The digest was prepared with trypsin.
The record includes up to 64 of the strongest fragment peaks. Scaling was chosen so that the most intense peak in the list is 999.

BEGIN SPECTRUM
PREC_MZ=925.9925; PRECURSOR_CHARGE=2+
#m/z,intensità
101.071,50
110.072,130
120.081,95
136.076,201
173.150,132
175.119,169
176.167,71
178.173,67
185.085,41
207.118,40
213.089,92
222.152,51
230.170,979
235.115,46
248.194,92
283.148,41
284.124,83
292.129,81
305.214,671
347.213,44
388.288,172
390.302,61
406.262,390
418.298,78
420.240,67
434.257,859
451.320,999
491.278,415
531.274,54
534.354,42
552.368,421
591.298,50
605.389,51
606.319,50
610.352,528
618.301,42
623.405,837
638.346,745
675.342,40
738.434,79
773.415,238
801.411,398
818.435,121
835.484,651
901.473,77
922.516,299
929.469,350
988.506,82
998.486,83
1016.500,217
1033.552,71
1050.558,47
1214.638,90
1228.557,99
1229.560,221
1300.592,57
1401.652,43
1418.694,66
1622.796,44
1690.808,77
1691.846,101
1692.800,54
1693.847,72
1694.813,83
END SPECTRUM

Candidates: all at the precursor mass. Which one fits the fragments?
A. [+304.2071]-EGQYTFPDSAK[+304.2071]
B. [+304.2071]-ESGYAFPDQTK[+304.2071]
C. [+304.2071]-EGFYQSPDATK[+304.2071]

C, which is [+304.2071]-EGFYQSPDATK[+304.2071].

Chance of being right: 99%
Peak identities:
m/z 101.071: Imm-Q
m/z 120.081: Imm-F
m/z 136.076: Imm-Y
m/z 213.089: internal PD
m/z 284.124: internal PDA
m/z 292.129: internal YQ
m/z 305.214: whole tag
m/z 406.262: a1
m/z 434.257: b1
m/z 451.320: y1
m/z 491.278: b2
m/z 534.354: y2-H2O
m/z 552.368: y2
m/z 605.389: y3-H2O
m/z 610.352: a3
m/z 623.405: y3
m/z 638.346: b3
m/z 738.434: y4
m/z 773.415: a4
m/z 801.411: b4
m/z 835.484: y5
m/z 901.473: a5
m/z 922.516: y6
m/z 929.469: b5
m/z 988.506: a6
m/z 998.486: b6-H2O
m/z 1016.500: b6
m/z 1033.552: y7-NH3